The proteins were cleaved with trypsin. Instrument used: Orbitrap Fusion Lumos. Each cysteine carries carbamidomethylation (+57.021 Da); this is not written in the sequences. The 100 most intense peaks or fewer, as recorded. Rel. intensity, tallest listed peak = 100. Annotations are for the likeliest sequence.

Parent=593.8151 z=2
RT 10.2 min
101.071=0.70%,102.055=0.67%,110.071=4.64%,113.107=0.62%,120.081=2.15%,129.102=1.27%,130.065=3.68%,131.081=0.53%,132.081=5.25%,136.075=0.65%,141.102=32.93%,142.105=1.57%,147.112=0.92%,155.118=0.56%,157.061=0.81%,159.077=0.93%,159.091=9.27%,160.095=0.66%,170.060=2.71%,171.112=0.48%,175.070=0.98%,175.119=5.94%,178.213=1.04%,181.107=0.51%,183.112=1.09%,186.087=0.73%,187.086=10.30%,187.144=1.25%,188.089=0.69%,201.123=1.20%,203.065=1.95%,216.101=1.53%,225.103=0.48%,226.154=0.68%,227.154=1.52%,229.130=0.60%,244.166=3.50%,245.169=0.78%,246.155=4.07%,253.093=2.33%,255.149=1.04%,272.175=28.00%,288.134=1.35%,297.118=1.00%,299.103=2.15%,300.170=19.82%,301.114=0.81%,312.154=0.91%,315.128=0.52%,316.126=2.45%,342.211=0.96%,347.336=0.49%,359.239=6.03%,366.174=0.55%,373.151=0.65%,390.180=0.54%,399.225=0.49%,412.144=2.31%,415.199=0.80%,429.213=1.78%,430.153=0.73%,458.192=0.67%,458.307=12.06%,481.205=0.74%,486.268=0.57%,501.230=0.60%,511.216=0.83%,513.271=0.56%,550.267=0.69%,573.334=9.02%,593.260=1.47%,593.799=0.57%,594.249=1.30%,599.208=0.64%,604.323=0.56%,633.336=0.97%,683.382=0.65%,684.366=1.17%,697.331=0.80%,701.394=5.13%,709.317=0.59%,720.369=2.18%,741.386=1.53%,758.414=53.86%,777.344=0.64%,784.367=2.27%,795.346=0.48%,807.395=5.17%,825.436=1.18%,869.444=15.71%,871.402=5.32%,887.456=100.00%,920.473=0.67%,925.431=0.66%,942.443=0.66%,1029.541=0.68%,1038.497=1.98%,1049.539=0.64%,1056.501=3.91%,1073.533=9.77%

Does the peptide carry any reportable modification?
No reportable modification.

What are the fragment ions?
101.071 Q immonium, 102.055 E immonium, 159.091 W immonium, 160.095 W immonium iso1, 175.119 y1, 186.087 int GQ, 229.130 y2-NH3, 246.155 y2, 272.175 a2, 297.118 int EGQ-H2O, 300.170 b2, 301.114 int GQD, 315.128 int EGQ, 342.211 y3-NH3, 359.239 y3, 373.151 int WEG, 399.225 int DVLA, 429.213 b3, 430.153 int EGQD, 458.307 y4, 573.334 y5, 683.382 y6-H2O, 684.366 y6-NH3, 701.394 y6, 741.386 y7-NH3, 758.414 y7, 869.444 y8-H2O, 887.456 y8, 1056.501 y9-NH3, 1073.533 y9

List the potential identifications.
LWEGQDVLAR
Reliability: 0.99
Also possible: none close

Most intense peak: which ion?
That peak, m/z 887.456, is y8: the last 8 residues (EGQDVLAR), charge 1+.

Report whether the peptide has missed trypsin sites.
Count: 0.